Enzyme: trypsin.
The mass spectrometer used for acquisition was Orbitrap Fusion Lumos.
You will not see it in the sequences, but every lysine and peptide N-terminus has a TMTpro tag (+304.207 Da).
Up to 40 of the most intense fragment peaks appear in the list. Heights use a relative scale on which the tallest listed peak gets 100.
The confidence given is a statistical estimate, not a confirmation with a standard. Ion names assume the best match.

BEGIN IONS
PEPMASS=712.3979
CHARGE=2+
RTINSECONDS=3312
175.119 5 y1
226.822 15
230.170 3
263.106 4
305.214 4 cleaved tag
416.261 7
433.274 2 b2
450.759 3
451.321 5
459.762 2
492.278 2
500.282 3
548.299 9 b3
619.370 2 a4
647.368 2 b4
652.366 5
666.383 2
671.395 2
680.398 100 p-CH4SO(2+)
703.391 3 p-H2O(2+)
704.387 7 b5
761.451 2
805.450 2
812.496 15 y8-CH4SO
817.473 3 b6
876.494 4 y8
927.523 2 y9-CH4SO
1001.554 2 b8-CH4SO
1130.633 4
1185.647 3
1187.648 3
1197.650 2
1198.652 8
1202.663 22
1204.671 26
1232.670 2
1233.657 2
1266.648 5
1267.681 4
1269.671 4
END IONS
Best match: GADVGITM(ox)IAR
Conf.: 0.90
Modified residues: oxidation on M8; Mass error: -0.9 ppm; Explained intensity: 53%; Bonds covered: 6 of 10; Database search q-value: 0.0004; Measured neutral mass: 1422.781 Da; Stretches of unproven order: G1-A2, T7-A10